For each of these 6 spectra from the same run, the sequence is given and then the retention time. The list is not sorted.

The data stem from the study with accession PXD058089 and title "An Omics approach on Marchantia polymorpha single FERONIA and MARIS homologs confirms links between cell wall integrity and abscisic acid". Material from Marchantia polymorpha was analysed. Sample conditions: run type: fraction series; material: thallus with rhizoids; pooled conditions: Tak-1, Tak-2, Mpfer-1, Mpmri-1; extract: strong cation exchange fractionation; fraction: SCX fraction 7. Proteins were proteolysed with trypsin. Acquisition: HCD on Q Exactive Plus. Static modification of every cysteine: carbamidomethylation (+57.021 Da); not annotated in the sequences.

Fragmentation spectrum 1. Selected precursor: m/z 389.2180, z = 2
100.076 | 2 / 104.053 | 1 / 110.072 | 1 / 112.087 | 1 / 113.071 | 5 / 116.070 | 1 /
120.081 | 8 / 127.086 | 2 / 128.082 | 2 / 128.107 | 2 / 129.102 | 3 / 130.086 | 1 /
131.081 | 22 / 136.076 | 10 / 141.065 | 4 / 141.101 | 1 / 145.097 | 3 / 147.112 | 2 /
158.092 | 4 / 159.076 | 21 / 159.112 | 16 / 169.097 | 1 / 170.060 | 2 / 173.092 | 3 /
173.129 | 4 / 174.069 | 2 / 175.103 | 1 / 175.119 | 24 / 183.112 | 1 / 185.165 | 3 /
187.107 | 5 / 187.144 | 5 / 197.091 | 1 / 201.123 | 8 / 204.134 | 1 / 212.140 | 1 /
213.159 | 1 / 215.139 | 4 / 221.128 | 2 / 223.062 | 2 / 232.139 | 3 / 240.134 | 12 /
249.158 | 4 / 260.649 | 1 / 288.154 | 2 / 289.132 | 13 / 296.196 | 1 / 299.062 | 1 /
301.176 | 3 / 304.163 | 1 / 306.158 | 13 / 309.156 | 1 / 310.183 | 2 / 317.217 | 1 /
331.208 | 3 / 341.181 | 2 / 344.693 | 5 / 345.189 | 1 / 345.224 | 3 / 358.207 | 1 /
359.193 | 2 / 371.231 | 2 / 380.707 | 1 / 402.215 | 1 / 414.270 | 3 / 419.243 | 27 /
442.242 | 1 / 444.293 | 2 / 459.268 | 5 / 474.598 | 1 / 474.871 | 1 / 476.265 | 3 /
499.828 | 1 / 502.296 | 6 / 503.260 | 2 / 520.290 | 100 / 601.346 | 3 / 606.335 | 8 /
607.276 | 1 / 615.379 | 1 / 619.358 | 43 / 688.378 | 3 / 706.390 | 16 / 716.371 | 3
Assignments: 104.053 [imm(M)], 112.087 [imm(R-NH3)], 131.081 [a_2], 141.065 [b_2-H2O], 158.092 [y_1-NH3], 159.076 [b_2], 159.112 [int(SV-CO)], 169.097 [int(SV-H2O)], 173.129 [int(VT-CO)], 175.119 [y_1], 183.112 [int(VT-H2O)], 187.107 [int(SV)], 187.144 [int(TI-CO)], 201.123 [int(VT)], 215.139 [int(TI)], 240.134 [b_3-H2O], 260.649 [y_4 2+], 288.154 [int(SVT)], 289.132 [y_2-NH3], 301.176 [y_5-H2O 2+], 306.158 [y_2], 310.183 [y_5 2+], 341.181 [b_4-H2O], 344.693 [y_6-H2O 2+], 345.189 [y_6-NH3 2+], 359.193 [b_4], 380.707 [prec-NH3 2+], 402.215 [y_3-NH3], 419.243 [y_3], 503.260 [y_4-NH3], 520.290 [y_4], 601.346 [y_5-H2O], 619.358 [y_5], 688.378 [y_6-H2O], 706.390 [y_6]
First choice: ASVTIMR
Estimated confidence: 99%
RT: 33.4 min

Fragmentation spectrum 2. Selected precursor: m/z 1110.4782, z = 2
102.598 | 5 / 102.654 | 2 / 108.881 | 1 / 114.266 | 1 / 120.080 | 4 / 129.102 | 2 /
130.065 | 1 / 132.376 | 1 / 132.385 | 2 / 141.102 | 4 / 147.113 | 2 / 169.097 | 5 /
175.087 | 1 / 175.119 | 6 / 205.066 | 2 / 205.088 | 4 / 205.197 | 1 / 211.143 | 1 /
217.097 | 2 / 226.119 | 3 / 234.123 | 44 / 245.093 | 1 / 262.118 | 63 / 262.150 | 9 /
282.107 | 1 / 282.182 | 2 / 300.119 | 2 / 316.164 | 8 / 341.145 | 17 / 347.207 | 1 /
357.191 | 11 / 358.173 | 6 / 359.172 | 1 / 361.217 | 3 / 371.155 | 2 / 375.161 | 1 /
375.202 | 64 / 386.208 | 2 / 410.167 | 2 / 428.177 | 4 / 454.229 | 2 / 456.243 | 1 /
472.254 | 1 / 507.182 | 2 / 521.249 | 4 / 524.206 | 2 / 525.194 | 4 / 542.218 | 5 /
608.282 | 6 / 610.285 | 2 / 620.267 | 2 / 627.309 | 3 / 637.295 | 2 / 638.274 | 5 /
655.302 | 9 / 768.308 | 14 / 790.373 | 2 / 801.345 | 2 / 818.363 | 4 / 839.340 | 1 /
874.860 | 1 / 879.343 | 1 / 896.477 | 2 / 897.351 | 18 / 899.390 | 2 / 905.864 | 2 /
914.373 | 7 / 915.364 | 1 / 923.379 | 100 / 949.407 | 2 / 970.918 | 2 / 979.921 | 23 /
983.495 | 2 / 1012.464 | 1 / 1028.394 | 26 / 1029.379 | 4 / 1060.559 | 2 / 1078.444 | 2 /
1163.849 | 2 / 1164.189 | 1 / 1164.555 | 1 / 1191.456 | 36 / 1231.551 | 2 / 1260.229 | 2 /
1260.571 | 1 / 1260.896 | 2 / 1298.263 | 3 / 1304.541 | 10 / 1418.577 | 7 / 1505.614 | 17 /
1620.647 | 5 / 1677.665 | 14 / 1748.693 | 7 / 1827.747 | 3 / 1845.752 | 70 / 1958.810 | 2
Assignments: 120.080 [imm(F)], 141.102 [int(PA-CO)], 169.097 [int(PA)], 175.119 [y_1], 211.143 [int(LP)], 226.119 [int(PAG)], 234.123 [a_2], 245.093 [b_2-NH3], 262.118 [b_2], 262.150 [y_2], 282.182 [int(LPA)], 341.145 [int(PAGD)], 347.207 [a_3], 357.191 [b_3-H2O], 358.173 [b_3-NH3], 361.217 [y_3], 375.202 [b_3], 428.177 [int(PAGDS)], 472.254 [b_4], 521.249 [y_4], 542.218 [int(PAGDSN)], 608.282 [y_5], 768.308 [y_6], 839.340 [y_14 2+], 874.860 [y_15 2+], 879.343 [y_7-H2O], 897.351 [y_7], 899.390 [b_9-NH3], 914.373 [y_16-H2O 2+], 923.379 [y_16 2+], 970.918 [y_17-H2O 2+], 979.921 [y_17 2+], 1012.464 [b_10-NH3], 1028.394 [y_8], 1191.456 [y_9], 1304.541 [y_10], 1418.577 [y_11], 1505.614 [y_12], 1620.647 [y_13], 1677.665 [y_14], 1748.693 [y_15], 1827.747 [y_16-H2O], 1845.752 [y_16], 1958.810 [b_17]
First choice: NFLPAGDSNLYMECSCVSR
Estimated confidence: 99%
RT: 80.3 min

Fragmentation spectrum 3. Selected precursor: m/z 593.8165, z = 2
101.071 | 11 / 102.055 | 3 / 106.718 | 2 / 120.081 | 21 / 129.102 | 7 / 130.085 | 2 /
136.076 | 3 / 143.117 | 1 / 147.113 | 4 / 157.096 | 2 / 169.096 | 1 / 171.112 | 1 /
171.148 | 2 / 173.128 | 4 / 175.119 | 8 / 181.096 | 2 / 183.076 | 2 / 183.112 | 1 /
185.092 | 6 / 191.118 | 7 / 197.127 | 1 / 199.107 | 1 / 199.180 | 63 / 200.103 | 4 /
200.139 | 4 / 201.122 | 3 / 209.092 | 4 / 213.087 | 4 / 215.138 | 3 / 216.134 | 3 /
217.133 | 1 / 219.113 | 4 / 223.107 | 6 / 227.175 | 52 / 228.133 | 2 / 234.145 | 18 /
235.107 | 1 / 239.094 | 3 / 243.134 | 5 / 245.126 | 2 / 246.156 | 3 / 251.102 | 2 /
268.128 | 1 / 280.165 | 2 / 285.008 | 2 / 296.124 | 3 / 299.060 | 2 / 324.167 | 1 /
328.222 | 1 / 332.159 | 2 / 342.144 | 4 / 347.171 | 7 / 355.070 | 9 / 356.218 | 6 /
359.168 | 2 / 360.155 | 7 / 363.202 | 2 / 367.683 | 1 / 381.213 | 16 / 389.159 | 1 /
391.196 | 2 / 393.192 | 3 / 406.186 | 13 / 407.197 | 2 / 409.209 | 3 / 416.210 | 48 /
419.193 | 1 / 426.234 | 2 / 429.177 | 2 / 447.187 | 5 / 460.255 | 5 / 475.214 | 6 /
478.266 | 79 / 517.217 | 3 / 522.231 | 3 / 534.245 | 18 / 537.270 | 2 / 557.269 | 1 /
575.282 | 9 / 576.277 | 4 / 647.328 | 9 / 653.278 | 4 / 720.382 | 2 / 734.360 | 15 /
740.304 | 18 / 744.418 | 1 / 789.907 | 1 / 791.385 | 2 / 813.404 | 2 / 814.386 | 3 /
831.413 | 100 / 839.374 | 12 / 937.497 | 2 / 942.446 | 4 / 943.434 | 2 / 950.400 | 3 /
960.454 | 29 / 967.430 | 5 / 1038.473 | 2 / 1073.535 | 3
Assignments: 101.071 [imm(Q)], 102.055 [imm(E)], 157.096 [int(PS-CO)], 173.128 [int(SL-CO)], 175.119 [y_1], 183.112 [int(SL-H2O)], 185.092 [int(PS)], 199.180 [a_2], 201.122 [int(SL)], 215.138 [int(LE-CO)], 227.175 [b_2], 243.134 [int(LE)], 246.156 [y_2], 324.167 [y_5 2+], 328.222 [a_3], 356.218 [b_3], 359.168 [y_6-NH3 2+], 367.683 [y_6 2+], 389.159 [y_3-NH3], 406.186 [y_3], 416.210 [y_7 2+], 426.234 [int(PSLQ)], 517.217 [y_4-NH3], 534.245 [y_4], 537.270 [y_9 2+], 647.328 [y_5], 734.360 [y_6], 813.404 [y_7-H2O], 814.386 [y_7-NH3], 831.413 [y_7], 942.446 [y_8-H2O], 943.434 [y_8-NH3], 960.454 [y_8], 1073.535 [y_9]
First choice: LLEPSLQCAR
Estimated confidence: 99%
RT: 56.3 min

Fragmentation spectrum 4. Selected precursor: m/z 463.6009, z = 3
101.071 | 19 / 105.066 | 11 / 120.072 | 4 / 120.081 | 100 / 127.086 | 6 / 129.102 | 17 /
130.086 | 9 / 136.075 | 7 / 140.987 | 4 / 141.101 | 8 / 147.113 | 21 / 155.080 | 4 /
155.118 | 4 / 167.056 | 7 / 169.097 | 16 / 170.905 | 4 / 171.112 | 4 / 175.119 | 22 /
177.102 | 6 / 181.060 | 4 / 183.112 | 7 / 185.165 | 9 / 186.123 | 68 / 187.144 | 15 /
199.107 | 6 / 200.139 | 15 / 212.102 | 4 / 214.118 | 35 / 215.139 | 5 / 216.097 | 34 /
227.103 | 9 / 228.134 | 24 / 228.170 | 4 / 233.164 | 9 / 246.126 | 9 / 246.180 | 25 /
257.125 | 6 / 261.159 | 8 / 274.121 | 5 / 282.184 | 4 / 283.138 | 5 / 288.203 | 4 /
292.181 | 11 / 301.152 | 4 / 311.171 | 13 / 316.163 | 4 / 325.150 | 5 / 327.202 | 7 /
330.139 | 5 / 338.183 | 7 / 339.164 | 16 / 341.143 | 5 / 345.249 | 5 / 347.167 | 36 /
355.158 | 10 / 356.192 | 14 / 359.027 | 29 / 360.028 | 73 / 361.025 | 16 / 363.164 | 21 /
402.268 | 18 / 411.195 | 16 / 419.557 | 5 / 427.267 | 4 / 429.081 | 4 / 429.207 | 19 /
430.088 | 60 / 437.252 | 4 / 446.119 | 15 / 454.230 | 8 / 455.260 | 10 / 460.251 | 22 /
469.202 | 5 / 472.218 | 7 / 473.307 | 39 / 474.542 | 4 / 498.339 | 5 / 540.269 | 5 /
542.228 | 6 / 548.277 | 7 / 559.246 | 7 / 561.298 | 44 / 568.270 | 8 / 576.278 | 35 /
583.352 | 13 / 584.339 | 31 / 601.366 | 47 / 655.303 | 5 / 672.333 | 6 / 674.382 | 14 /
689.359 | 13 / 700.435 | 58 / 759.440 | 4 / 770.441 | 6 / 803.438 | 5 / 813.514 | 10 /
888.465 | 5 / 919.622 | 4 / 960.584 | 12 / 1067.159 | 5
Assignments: 101.071 [imm(Q)], 120.081 [imm(F)], 129.102 [y_1-H2O], 130.086 [y_1-NH3], 147.113 [y_1], 186.123 [a_2], 214.118 [b_2], 228.134 [int(AGV)], 228.170 [y_2-H2O], 246.180 [y_2], 257.125 [int(QAG)], 283.138 [b_3-H2O], 301.152 [b_3], 327.202 [int(AGVV)], 345.249 [y_3], 356.192 [int(VQAG)], 363.164 [int(SQF)], 402.268 [y_4], 411.195 [b_4-H2O], 429.207 [b_4], 473.307 [y_5], 548.277 [a_5], 559.246 [b_5-NH3], 576.278 [b_5], 584.339 [y_6-NH3], 601.366 [y_6], 672.333 [b_6-NH3], 689.359 [b_6], 700.435 [y_7], 813.514 [y_8], 960.584 [y_9]
First choice: NVSQFLVQAGVVK
Estimated confidence: 99%
RT: 81.4 min

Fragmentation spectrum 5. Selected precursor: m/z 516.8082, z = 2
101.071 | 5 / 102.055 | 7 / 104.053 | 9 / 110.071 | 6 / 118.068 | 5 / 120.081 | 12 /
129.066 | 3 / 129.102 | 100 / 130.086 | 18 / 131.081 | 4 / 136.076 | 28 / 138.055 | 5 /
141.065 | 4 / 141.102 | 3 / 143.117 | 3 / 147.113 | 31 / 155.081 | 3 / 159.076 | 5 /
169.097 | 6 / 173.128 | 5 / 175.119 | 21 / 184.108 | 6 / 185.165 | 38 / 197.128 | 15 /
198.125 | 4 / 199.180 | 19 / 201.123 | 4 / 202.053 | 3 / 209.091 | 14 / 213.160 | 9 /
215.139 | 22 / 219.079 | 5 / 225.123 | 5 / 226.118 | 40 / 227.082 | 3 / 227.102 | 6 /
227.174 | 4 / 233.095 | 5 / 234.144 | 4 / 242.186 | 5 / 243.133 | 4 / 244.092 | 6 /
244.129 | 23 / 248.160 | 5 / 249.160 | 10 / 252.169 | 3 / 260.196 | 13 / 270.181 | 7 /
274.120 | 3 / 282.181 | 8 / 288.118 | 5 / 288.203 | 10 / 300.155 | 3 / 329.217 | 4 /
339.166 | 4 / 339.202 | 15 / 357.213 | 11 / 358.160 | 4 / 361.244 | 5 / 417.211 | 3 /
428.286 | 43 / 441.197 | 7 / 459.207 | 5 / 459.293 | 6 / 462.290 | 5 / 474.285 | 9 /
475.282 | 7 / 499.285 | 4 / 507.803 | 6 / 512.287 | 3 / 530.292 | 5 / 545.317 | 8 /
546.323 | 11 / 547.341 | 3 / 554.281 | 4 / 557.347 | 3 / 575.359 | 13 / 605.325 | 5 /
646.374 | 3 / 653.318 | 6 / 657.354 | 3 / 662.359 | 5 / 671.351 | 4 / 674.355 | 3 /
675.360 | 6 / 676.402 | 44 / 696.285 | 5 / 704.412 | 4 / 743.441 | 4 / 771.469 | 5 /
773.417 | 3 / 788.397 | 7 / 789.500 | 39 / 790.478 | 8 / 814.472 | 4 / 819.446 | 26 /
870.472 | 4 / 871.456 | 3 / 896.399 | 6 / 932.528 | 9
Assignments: 120.081 [imm(F)], 129.102 [y_1-H2O], 130.086 [y_1-NH3], 147.113 [y_1], 226.118 [b_2-H2O], 227.102 [b_2-NH3], 242.186 [y_2-H2O], 244.129 [b_2], 260.196 [y_2], 282.181 [int(PAL)], 329.217 [a_3], 339.202 [b_3-H2O], 357.213 [b_3], 417.211 [int(TFPA)], 428.286 [y_4], 459.293 [y_8 2+], 507.803 [prec-H2O 2+], 575.359 [y_5], 605.325 [b_5], 676.402 [y_6], 771.469 [y_7-H2O], 773.417 [b_7]
First choice: DKLTFPALK
Estimated confidence: 99%
RT: 65.7 min

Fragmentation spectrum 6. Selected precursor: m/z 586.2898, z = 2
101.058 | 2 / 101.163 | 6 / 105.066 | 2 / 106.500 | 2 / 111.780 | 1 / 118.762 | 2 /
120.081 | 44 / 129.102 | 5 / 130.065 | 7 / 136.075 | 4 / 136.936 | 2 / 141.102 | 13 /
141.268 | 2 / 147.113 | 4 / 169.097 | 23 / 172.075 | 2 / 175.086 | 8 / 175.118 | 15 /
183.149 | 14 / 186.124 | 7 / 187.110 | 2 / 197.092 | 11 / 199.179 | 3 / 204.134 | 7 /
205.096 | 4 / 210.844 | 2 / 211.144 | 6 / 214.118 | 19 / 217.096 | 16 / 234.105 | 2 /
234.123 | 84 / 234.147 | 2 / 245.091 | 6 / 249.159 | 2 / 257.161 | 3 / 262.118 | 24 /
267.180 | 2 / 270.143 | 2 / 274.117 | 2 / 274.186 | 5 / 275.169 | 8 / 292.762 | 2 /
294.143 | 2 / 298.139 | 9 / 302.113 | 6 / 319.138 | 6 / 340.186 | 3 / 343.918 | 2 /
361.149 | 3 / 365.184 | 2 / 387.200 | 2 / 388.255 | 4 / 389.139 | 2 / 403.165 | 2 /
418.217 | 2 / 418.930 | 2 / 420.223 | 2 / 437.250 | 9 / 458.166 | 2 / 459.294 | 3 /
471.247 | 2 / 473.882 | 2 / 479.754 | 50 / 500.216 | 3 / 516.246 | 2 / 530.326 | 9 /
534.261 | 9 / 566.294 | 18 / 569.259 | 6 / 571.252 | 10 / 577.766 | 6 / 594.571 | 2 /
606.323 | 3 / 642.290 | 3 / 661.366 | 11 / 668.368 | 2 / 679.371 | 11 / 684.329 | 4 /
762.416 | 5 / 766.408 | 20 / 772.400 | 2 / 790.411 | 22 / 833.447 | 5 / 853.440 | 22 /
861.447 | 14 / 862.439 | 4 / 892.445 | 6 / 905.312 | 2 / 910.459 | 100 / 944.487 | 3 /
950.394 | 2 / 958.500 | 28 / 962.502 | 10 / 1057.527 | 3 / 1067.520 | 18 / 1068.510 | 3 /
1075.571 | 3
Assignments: 120.081 [imm(F)], 136.075 [imm(Y)], 175.118 [y_1], 205.096 [int(FG)], 234.123 [a_2], 245.091 [b_2-NH3], 257.161 [y_2-NH3], 262.118 [b_2], 274.186 [y_2], 302.113 [b_3-NH3], 319.138 [b_3], 340.186 [y_5 2+], 389.139 [b_4-NH3], 418.217 [y_7-H2O 2+], 420.223 [y_3-NH3], 437.250 [y_3], 566.294 [y_4], 577.766 [prec-NH3 2+], 661.366 [y_5-H2O], 679.371 [y_5], 766.408 [y_6], 853.440 [y_7], 892.445 [y_8-H2O], 910.459 [y_8], 1057.527 [y_9]
First choice: NFGSSLEYVR
Estimated confidence: 99%
Another precursor seems to contribute: VNPAEMAAIAGK (2+), giving 147.113 [y_1], 204.134 [y_2], 214.118 [b_2], 275.169 [y_3], 388.255 [y_4], 459.294 [y_5], 530.326 [y_6], 642.290 [b_6], 790.411 [y_8], 861.447 [y_9], 958.500 [y_10]
RT: 64.1 min